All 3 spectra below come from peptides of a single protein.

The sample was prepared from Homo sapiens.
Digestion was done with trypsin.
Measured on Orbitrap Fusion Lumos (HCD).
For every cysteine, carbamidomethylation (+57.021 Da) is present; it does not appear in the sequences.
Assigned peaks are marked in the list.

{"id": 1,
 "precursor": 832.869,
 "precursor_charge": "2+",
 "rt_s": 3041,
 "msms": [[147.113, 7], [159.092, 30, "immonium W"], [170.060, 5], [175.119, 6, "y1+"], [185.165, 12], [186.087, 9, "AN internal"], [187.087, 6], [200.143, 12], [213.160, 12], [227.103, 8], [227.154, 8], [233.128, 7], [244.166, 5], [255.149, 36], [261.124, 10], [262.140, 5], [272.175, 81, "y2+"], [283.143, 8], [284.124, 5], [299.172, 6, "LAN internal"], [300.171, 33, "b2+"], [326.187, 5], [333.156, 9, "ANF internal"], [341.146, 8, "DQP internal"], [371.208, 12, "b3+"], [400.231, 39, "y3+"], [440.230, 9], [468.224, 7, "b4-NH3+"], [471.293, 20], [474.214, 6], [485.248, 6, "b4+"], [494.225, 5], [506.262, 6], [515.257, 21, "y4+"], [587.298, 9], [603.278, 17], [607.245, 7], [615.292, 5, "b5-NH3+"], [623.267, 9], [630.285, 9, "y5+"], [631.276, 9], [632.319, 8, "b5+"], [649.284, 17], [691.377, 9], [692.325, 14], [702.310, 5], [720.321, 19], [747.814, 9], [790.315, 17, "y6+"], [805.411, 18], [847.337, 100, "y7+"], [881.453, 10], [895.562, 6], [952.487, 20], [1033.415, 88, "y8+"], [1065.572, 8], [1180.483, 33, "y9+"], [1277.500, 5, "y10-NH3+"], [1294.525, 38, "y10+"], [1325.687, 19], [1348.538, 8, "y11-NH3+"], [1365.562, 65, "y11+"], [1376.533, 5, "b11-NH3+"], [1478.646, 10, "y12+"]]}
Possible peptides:
  WLANFWGCDDQPR - secure

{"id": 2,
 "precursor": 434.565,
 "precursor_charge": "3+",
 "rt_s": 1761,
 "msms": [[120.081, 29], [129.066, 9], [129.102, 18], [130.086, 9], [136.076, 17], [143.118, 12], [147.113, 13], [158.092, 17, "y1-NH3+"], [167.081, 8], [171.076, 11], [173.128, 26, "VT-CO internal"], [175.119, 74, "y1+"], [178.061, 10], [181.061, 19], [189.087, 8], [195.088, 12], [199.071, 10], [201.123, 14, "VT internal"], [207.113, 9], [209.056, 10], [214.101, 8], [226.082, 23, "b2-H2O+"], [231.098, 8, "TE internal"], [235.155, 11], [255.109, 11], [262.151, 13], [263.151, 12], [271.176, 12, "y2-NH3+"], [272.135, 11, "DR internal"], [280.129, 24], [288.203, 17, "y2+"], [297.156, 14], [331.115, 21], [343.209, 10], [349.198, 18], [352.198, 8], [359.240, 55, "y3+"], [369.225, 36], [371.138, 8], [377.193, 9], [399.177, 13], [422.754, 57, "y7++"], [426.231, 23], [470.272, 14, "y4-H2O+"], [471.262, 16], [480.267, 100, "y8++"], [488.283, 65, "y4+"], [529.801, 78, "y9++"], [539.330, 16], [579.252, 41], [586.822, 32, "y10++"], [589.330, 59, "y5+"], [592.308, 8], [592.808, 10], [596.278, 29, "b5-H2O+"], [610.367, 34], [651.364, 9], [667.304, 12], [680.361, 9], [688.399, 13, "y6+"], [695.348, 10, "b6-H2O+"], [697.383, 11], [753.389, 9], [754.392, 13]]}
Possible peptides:
  ENVDRVTEALR - secure

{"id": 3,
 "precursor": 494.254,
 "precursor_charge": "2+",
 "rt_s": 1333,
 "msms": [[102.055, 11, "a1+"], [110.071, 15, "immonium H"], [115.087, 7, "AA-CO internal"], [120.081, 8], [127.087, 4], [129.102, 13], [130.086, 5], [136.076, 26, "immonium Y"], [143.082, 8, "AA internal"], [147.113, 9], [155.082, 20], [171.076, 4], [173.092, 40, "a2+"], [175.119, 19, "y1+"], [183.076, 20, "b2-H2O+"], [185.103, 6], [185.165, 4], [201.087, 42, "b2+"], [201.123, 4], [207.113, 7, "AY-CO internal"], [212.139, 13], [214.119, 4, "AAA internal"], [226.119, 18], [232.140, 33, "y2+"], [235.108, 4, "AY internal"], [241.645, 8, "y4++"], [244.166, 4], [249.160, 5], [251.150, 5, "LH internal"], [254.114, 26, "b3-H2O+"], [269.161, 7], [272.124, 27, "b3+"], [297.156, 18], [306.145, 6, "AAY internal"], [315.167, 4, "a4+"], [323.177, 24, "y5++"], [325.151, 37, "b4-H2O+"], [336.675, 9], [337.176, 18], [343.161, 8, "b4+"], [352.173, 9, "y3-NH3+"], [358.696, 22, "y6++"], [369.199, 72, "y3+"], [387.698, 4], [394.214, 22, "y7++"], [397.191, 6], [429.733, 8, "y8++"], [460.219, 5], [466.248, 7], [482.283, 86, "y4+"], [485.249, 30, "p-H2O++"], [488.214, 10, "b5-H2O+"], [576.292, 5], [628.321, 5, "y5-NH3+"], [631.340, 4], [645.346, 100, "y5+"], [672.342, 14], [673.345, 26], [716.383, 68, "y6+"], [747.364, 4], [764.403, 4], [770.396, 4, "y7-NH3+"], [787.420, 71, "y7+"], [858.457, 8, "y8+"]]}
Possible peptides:
  EAAAYLHGR - secure

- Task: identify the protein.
  Alanine--glyoxylate aminotransferase (AGXT, P21549).

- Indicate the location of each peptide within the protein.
  WLANFWGCDDQPR (246-258), EAAAYLHGR (293-301), ENVDRVTEALR (371-381).

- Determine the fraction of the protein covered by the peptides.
  33 of 392 residues; coverage 8%.